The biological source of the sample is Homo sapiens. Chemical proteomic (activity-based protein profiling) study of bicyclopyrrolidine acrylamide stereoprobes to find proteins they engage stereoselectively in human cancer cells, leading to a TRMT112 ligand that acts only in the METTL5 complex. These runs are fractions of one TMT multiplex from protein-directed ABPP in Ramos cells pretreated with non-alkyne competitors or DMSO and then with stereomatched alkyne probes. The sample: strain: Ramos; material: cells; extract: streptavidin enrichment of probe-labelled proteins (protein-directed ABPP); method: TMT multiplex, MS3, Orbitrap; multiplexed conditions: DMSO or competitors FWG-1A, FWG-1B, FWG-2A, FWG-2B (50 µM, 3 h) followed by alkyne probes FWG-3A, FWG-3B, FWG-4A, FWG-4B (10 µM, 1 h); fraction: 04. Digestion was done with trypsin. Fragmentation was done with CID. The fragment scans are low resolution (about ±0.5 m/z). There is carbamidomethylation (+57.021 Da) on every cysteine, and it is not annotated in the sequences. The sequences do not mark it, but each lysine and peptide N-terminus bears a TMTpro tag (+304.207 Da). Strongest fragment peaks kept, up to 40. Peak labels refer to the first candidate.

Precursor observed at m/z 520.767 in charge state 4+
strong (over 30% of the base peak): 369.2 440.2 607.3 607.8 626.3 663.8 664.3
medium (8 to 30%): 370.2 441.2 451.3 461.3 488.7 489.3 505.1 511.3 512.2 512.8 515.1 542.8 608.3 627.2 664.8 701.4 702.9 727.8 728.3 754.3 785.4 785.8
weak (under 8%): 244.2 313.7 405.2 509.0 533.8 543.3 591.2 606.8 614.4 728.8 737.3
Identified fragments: y3 +GHR 369.2, y4 +A 440.2, y5 +A 511.3, y6 +D 626.3, y7 +Q 754.3, b2 +AL 489.3, b7²⁺ 542.8, b8²⁺ +E 607.3, b9²⁺ +L 663.8, b11²⁺ +QD 785.4, y7-NH3 737.3, a2 461.3, y13²⁺ or b10²⁺ 727.8, y3+i 370.2, y4+i 441.2, y6+i 627.2
Possible peptides:
1) ALHDQSQELQDAAGHR (near certain)
Elemental formula: C80[13C]7H139N27[15N]2O30
Bond coverage: 8 of 15
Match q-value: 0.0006
Protein match: HAUS augmin-like complex subunit 5 (HAUS5, O94927)
Observed mass: 2079.039 Da
Order not fixed by the main ion series: A1-L2, H3-Q7, G14-R16